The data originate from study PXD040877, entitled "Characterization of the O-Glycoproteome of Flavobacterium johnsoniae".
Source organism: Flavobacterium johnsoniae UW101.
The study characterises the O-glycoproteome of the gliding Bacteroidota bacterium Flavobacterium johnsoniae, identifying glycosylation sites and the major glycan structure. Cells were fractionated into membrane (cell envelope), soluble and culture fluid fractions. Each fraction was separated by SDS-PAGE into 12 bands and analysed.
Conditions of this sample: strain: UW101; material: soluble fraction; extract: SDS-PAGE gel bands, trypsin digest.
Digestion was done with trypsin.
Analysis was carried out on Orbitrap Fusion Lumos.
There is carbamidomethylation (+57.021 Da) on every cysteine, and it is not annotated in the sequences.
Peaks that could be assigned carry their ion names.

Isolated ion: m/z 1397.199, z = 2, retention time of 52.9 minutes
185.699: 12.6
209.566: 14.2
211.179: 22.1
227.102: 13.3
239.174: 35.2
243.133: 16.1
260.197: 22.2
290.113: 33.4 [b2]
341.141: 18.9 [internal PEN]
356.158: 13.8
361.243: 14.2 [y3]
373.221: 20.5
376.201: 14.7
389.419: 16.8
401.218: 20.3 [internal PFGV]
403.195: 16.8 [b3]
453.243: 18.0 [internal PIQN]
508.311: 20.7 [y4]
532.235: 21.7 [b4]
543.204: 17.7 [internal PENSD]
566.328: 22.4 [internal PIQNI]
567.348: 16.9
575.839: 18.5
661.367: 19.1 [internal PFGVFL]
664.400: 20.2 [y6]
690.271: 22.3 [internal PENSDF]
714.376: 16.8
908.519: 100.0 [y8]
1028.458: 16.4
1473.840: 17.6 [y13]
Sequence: SW(+15.99)LEVPENSDFPIQNIPFGVFLTK
Est. probability: 0.40